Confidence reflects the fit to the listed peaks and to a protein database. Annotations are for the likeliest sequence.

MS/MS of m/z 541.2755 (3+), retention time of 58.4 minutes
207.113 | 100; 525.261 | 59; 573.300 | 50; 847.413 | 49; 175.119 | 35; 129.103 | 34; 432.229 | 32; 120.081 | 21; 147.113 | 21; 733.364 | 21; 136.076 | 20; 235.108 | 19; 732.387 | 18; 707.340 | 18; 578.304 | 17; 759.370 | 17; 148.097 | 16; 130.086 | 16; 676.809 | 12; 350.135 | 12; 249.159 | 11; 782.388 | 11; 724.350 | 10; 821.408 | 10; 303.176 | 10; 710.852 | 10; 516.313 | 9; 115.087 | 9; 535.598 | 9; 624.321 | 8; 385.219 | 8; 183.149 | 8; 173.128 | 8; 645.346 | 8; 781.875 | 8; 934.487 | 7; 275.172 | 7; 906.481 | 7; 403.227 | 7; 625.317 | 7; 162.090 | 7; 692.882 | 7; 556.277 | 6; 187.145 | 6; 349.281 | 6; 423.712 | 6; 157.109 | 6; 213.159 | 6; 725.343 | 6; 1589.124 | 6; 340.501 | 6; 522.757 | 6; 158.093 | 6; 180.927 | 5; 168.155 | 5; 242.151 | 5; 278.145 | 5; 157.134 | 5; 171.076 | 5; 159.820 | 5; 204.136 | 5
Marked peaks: 525.26: y8++, 573.30: b5, 175.12: y1, 432.23: y6++, 120.08: immonium F, 733.36: y12++, 707.34: y5, 578.30: y4, 759.37: b7, 676.81: y11++, 724.35: b12++, 303.18: y2, 535.60: p-NH3+++, 556.28: b5-NH3, 423.71: y6-NH3++, 157.11: y1-H2O, 522.76: b9++, 158.09: y1-NH3, 278.15: b5-H2O++
Likeliest peptide: RITSDADREFQQR
ID confidence: 99%
Elemental formula: C66H108N24O24
Calculated mass: 1620.7968 Da
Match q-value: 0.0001
Precursor neutral mass: 1620.805 Da

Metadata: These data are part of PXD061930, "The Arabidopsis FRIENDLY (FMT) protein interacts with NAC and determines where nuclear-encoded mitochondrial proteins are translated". The sample comes from Arabidopsis thaliana. The digesting enzyme was trypsin. Mass spectrometer used: Q Exactive Plus.